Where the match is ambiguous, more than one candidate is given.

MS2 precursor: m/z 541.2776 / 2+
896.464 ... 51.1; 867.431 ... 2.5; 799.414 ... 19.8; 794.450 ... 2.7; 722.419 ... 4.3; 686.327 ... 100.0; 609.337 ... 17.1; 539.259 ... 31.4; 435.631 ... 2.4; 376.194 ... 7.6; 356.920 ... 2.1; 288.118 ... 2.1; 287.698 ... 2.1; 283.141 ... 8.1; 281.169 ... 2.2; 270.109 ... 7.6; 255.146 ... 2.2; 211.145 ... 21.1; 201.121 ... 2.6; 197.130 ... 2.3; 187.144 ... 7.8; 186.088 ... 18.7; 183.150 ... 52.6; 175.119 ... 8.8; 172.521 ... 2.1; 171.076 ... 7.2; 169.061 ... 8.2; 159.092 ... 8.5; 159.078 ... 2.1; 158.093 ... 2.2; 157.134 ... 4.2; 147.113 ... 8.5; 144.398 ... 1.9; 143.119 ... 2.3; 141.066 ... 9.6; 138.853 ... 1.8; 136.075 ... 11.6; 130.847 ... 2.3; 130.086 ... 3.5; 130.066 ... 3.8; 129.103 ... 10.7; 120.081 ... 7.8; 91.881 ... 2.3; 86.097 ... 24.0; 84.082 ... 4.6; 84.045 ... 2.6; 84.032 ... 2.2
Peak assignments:
  175.119 y1 +R
  376.194 y3 +SN
  539.259 y4 +Y
  686.327 y5 +F
  799.414 y6 +I
  896.464 y7 +P
  186.088 b2 +AN
  283.141 b3 +P
  169.061 b2-NH3
  158.093 a2
  255.146 a3
  183.150 internal PI-CO
  211.145 internal PI
  86.097 imm. L/I
  120.081 imm. F
  136.075 imm. Y
Possible peptides:
- ANPIFYSNR, probability 99%
Calculated monoisotopic mass: 1080.5352 Da | Error: +5.0 ppm | Share of listed intensity explained: 73% | Neutral mass: 1080.541 Da | Order not shown by the fragments: A1-N2, S7-N8

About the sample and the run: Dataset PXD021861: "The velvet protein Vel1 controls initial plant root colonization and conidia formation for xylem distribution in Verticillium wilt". The analysed material came from Verticillium dahliae JR2. The sample: strain: JR2; material: mycelium; medium: potato dextrose medium; time: 72 h growth; extract: GFP-Trap affinity pull-down. Protease for the digest: trypsin. The spectra were recorded on Q Exactive HF. The peak lists were processed by MaxQuant, which moves fragments of known charge to their 1+ m/z.